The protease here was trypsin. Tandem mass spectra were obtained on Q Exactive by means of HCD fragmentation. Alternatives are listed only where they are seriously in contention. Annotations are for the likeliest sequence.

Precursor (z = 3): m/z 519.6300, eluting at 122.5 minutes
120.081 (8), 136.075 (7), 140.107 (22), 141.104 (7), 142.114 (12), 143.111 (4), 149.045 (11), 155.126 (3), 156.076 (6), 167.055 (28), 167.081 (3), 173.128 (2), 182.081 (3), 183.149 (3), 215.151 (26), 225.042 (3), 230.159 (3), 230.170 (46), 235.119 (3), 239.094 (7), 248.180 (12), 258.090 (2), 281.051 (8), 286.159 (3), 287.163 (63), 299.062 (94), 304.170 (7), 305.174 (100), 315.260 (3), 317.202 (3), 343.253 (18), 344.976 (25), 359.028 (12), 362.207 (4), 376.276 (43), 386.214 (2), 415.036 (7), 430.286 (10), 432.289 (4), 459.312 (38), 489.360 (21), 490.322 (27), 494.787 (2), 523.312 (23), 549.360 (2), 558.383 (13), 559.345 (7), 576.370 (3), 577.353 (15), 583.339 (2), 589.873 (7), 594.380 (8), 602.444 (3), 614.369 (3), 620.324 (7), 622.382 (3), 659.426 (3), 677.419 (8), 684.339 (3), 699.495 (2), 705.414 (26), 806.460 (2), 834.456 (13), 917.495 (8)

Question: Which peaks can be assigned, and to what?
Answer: 376.276 = y1 +K(+229.16); 523.312 = y2 +M(+15.99); 622.382 = y3 +V; 343.253 = b1 +(+229.16)-L; 490.322 = b2 +F; 577.353 = b3 +S; 705.414 = b4 +Q; 834.456 = b5 +E; 459.312 = y2-64; 558.383 = y3-64; 659.426 = y4-64; 559.345 = b3-18; 917.495 = b6-18; 315.260 = a1; 549.360 = a3; 677.419 = a4; 806.460 = a5; 120.081 = Imm-F; 230.170 = tag ion

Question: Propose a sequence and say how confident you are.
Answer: (+229.16)-LFSQETVM(+15.99)K(+229.16)
Confidence in the match: 0.99

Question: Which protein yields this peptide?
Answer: Adipocyte plasma membrane-associated protein (APMAP, Q9HDC9), residues 348 to 356.

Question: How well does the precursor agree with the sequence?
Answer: Error in ppm: -0.3 (calculated m/z 519.6301).

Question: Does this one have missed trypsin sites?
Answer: No.